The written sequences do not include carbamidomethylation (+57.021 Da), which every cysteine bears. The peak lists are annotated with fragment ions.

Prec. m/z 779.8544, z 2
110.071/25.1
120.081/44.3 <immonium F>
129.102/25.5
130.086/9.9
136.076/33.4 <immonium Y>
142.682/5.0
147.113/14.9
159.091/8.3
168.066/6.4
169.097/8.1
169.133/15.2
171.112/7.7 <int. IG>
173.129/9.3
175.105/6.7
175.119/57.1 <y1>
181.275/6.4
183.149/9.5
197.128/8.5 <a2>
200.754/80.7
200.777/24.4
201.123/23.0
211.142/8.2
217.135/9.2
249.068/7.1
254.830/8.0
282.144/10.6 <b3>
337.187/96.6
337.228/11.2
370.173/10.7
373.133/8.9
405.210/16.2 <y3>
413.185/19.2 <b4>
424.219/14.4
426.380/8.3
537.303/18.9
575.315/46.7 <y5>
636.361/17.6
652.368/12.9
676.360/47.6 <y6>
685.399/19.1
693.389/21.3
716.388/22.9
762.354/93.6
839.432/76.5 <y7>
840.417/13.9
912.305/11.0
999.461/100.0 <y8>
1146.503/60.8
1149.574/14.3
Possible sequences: {"(pyro)-QIGMFCYTGLTER": "99%"}
Mass error: -0.9 ppm | Intensity explained: 38% | Backbone bonds with an ion: 8 of 12 | Protein match: Aspartate aminotransferase (LOC727622, A0A7M7MV57) | Residues: 350-362

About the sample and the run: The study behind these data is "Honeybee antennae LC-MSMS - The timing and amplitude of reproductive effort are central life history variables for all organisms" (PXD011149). Sample organism: Apis mellifera. Digestion of the proteins employed trypsin. The spectra were recorded on Q Exactive.